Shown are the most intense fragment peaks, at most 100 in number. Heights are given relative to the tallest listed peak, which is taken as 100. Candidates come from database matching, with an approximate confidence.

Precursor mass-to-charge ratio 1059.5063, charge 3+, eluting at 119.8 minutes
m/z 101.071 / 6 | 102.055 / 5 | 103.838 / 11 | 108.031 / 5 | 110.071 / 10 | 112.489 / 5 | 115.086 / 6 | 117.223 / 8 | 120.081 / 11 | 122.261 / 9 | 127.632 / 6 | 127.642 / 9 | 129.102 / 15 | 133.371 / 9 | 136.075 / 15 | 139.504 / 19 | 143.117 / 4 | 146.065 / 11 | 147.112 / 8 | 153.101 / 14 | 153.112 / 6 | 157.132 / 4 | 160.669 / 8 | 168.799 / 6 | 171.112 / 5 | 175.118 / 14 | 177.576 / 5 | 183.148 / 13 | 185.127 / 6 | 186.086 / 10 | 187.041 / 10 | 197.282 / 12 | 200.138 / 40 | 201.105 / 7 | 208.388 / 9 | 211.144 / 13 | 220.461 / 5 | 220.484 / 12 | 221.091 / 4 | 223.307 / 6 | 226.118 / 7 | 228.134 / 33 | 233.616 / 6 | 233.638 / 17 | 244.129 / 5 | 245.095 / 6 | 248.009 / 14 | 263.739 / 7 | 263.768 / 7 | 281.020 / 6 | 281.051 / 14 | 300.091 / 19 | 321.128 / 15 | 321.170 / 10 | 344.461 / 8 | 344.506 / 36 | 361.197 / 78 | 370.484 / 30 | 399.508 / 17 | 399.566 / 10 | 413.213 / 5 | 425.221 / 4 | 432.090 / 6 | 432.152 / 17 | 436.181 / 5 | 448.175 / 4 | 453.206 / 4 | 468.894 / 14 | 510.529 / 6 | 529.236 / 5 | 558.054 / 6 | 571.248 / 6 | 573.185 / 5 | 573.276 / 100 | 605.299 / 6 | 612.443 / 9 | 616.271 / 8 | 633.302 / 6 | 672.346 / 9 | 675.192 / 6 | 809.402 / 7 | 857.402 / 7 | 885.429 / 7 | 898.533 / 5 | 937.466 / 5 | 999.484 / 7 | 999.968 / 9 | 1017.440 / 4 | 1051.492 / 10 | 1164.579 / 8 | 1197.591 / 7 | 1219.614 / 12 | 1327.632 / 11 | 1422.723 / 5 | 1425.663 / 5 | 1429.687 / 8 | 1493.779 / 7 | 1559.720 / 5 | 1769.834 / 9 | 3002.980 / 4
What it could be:
* NLGQGYVNFGEPMPLMTYLNQHVPDWR, 0.99
Calculated monoisotopic mass: 3175.5008 Da | Precursor mass error: -1.2 ppm | Matched intensity: 37% | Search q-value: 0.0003 | Source protein: Glycerol-3-phosphate acyltransferase (plsB, P58130) | Neutral mass: 3175.497 Da
Ions assigned: {"immonium Q": 101.071, "immonium E": 102.055, "immonium H": 110.071, "immonium F": 120.081, "immonium Y": 136.075, "y1": 175.118, "a2": 200.138, "b2": 228.134, "y2": 361.197, "b4": 413.213, "b5-NH3": 453.206, "y4": 573.276, "a6": 605.299, "b6-NH3": 616.271, "b6": 633.302, "y5": 672.346, "y6": 809.402, "y14(2+)": 885.429, "y7": 937.466, "y16(2+)": 999.484, "y8": 1051.492, "y9": 1164.579, "y10": 1327.632, "y12": 1559.720}

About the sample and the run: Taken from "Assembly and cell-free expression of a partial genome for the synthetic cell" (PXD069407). A multicistronic plasmid carrying several genes relevant to a synthetic cell, forming a partial minimal genome, was expressed in the recombinant PURE cell-free system. Sample details: material: cell-free expression reaction (PURE system); time: 16 h at 37 °C; extract: tryptic digest. Peptides were generated by digestion with trypsin. These spectra were measured on Q Exactive.